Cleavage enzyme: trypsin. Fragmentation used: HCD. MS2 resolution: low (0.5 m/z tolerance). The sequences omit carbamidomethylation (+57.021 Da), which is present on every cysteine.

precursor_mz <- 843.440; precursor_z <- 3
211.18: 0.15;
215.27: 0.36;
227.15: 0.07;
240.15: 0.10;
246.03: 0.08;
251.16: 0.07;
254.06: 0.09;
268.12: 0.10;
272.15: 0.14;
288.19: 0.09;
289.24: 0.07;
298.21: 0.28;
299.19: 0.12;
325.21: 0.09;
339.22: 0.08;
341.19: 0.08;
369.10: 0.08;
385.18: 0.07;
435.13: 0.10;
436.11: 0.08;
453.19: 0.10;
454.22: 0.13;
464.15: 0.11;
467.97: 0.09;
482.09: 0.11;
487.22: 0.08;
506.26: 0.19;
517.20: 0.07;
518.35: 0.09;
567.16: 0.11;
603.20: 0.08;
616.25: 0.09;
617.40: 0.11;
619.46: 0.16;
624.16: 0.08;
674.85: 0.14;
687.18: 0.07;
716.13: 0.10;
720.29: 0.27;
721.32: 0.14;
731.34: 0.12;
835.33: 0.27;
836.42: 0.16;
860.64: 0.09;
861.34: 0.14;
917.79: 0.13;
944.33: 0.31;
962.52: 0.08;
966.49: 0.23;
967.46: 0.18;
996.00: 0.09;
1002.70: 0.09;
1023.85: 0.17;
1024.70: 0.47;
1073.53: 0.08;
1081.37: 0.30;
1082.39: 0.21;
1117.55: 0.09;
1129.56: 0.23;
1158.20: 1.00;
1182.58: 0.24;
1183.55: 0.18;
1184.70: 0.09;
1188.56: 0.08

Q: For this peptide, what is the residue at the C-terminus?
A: R (arginine).

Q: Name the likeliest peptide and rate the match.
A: TLGPIGGVIHCAGLTDMDTLAFIR
Match confidence: 99%

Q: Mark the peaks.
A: {"215.27": "b(2)+", "254.06": "b(3)-H2O+ or y(4)++", "272.15": "b(3)+", "288.19": "y(2)+", "341.19": "a(4)+", "369.10": "b(4)+", "435.13": "y(3)+", "482.09": "b(5)+", "506.26": "y(4)+", "617.40": "b(13)++", "619.46": "y(5)+", "720.29": "y(6)+", "721.32": "y(6)+ M+1", "835.33": "y(7)+", "836.42": "y(7)+ M+1", "861.34": "y(15)++", "917.79": "y(16)++", "966.49": "y(8)+", "967.46": "y(8)+ M+1", "996.00": "y(18)++", "1023.85": "y(19)++", "1081.37": "y(9)+", "1082.39": "y(9)+ M+1", "1129.56": "y(21)++", "1182.58": "y(10)+", "1183.55": "y(10)+ M+1"}

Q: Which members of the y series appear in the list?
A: y2, y3, y4, y5, y6, y7, y8, y9, y10, y15, y16, y18, y19 and y21.

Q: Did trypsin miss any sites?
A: Missed sites: 0.

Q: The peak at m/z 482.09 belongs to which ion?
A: At m/z 482.09: b(5)+, corresponding to the first 5 residues (TLGPI), charge 1+.